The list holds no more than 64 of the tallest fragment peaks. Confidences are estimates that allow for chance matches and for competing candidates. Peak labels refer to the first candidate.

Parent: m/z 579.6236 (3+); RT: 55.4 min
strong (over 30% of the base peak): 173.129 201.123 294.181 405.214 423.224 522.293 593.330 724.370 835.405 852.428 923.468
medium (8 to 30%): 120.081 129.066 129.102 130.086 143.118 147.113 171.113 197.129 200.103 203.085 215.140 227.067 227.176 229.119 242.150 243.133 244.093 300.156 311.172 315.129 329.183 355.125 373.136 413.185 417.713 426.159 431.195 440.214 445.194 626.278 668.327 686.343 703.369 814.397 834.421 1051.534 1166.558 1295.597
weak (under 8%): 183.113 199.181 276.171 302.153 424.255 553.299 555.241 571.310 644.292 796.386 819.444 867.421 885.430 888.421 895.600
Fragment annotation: 147.113 -> y1, 294.181 -> y2, 423.224 -> y3, 522.293 -> y4, 593.330 -> y5, 724.370 -> y6, 852.428 -> y7, 923.468 -> y8, 1051.534 -> y9, 1166.558 -> y10, 1295.597 -> y11, 129.066 -> b2, 242.150 -> b3, 329.183 -> b4, 571.310 -> b6, 686.343 -> b7, 814.397 -> b8, 885.430 -> b9, 129.102 -> y1-H2O, 130.086 -> y1-NH3, 276.171 -> y2-H2O, 405.214 -> y3-H2O, 834.421 -> y7-H2O, 835.405 -> y7-NH3, 417.713 -> y7-H2O++, 311.172 -> b4-H2O, 424.255 -> b5-H2O, 553.299 -> b6-H2O, 668.327 -> b7-H2O, 796.386 -> b8-H2O, 867.421 -> b9-H2O, 143.118 -> int. AV-CO, 171.113 -> int. AV, 173.129 -> int. LS-CO, 183.113 -> int. LS-H2O, 200.103 -> int. QA, 201.123 -> int. LS, 203.085 -> int. MA, 215.140 -> int. LE-CO, 229.119 -> int. VE, 243.133 -> int. LE, 244.093 -> int. DQ, 300.156 -> int. AVE, 302.153 -> int. MAV, 315.129 -> int. DQA, 355.125 -> int. EDQ-H2O, 373.136 -> int. EDQ, 431.195 -> int. MAVE, 445.194 -> int. SLED, 120.081 -> F immonium
Rank 1: GALSLEDQAQMAVEFK
Estimated probability: 99%
Next best: none close
Elemental formula: C75H121N19O26S
Matched intensity: 89%
Bonds covered: 14 of 15
Protein: Hyaluronidase-1 (HYAL1, Q12794)
Residues: 402-417
Precursor neutral mass: 1735.849 Da

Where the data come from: Biological source: Homo sapiens. The digestion used trypsin. Fragmented using HCD.